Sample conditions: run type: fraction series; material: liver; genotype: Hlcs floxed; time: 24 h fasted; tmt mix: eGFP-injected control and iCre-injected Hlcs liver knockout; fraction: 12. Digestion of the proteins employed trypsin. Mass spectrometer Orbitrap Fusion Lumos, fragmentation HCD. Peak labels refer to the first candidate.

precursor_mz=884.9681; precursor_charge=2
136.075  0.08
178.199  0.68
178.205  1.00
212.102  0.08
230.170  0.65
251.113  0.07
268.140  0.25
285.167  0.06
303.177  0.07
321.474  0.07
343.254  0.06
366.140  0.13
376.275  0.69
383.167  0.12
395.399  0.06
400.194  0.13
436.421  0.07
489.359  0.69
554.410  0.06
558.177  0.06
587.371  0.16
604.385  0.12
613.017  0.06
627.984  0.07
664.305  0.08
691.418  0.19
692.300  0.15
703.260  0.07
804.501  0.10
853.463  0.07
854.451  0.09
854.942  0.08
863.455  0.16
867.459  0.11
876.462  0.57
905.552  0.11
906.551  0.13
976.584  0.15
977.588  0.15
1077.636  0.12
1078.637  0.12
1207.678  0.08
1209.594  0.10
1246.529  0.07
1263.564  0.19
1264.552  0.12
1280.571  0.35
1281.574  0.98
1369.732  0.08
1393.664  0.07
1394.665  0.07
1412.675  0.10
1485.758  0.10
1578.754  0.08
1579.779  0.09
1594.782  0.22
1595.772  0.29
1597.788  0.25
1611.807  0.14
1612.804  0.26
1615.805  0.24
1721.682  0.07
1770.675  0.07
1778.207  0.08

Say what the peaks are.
[(376.28, "y1"), (489.36, "y2"), (604.39, "y3"), (691.42, "y4"), (804.50, "y5"), (905.55, "y6"), (976.58, "y7"), (1077.64, "y8"), (1369.73, "y10"), (285.17, "b2"), (400.19, "b3"), (692.30, "b5"), (1280.57, "b11"), (1393.66, "b12"), (268.14, "b2-NH3"), (383.17, "b3-NH3"), (664.31, "a5"), (136.08, "immonium Y"), (230.17, "cleaved tag"), (906.55, "y6+i"), (977.59, "y7+i"), (1078.64, "y8+i"), (1394.67, "b12+i")]

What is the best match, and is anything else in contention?
QRDYETATLSDIK[TMT6plex]
Confidence: 99%